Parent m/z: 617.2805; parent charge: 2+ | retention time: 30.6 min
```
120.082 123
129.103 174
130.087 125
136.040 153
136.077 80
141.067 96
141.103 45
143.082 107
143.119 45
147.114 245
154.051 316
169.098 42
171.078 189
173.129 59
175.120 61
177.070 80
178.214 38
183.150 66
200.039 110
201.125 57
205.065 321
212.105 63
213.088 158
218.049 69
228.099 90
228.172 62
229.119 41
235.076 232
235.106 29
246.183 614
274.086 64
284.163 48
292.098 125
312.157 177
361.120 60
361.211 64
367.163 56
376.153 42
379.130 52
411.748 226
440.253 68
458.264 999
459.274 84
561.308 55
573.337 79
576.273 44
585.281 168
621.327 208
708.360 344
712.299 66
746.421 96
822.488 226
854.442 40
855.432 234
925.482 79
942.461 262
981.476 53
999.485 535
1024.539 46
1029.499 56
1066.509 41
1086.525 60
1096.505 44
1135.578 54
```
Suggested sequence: M[Oxidation]GSSFSYPDVK (0.99)
Mods: oxidation on M1
Calculated mass: 1232.5383 Da
Mass error: +6.6 ppm
Explained intensity: 61%
Precursor neutral mass: 1232.546 Da
Specificity: one end was not made by the enzyme
Residues the ladder does not order: none
Explained peaks:
- 120.082: immonium F
- 129.103: y1-H2O
- 130.087: y1-NH3
- 136.077: immonium Y
- 141.067: b2-CH4SO
- 147.114: y1
- 177.070: a2
- 205.065: b2
- 213.088: int(PD)
- 228.099: b3-CH4SO
- 228.172: y2-H2O
- 235.106: int(SF)
- 246.183: y2
- 274.086: b3-H2O
- 292.098: b3
- 312.157: int(PDV)
- 361.120: b4-H2O
- 361.211: y3
- 376.153: int(YPD)
- 379.130: b4
- 440.253: y4-H2O
- 458.264: y4
- 459.274: y4 isotope
- 585.281: precursor-CH4SO++
- 621.327: y5
- 708.360: y6
- 712.299: b7-CH4SO
- 855.432: y7
- 942.461: y8
- 1029.499: y9
- 1086.525: y10

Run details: Recorded for this sample: run type: standard; material: synthetic tryptic peptide pool. MS instrument: Orbitrap Fusion ETD | fragmentation: HCD. Source: synthetic peptides.